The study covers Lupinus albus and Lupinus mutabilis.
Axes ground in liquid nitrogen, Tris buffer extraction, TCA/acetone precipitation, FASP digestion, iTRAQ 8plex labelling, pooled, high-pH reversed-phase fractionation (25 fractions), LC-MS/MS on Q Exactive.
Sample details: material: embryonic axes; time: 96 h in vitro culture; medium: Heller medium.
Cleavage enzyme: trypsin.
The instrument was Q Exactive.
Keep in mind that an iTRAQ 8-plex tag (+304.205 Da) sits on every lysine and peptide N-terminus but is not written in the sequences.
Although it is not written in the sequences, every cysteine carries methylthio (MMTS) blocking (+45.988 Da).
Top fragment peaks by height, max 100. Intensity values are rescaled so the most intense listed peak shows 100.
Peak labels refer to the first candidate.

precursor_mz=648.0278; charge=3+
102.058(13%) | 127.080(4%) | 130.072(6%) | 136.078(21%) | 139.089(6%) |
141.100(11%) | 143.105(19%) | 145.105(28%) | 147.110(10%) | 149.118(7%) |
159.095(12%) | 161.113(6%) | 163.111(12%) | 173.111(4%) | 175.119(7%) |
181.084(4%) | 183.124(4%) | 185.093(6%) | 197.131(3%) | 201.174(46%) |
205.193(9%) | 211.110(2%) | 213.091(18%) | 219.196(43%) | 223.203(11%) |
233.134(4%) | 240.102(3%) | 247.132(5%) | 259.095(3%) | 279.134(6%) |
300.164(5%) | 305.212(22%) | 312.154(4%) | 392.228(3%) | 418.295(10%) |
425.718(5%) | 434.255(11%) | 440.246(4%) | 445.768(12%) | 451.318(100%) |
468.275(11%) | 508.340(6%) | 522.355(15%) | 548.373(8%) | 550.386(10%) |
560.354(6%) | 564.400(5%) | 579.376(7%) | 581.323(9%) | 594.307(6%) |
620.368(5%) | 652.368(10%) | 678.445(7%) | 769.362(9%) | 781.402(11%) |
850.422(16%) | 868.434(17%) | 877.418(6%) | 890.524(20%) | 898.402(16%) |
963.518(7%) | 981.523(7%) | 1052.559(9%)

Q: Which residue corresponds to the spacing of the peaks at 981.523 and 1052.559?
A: The spacing comes out at 71.036. That corresponds to alanine (A), residue mass 71.037.

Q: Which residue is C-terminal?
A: It is lysine (K).

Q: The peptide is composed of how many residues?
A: 12 residues in total.

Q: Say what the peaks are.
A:
| m/z | ion |
|---|---|
| 451.32 | y1 |
| 579.38 | y2 |
| 678.45 | y3 |
| 890.52 | y5 |
| 445.77 | y5 2+ |
| 434.26 | b1 |
| 581.32 | b2 |
| 781.40 | b4 |
| 868.43 | b5 |
| 981.52 | b6 |
| 1052.56 | b7 |
| 850.42 | b5-H2O |
| 312.15 | int PDV |
| 305.21 | intact tag |

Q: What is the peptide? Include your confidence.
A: EFAESLAPDVQK (firm, 99%)

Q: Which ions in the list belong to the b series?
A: b1, b2, b4, b5, b6 and b7.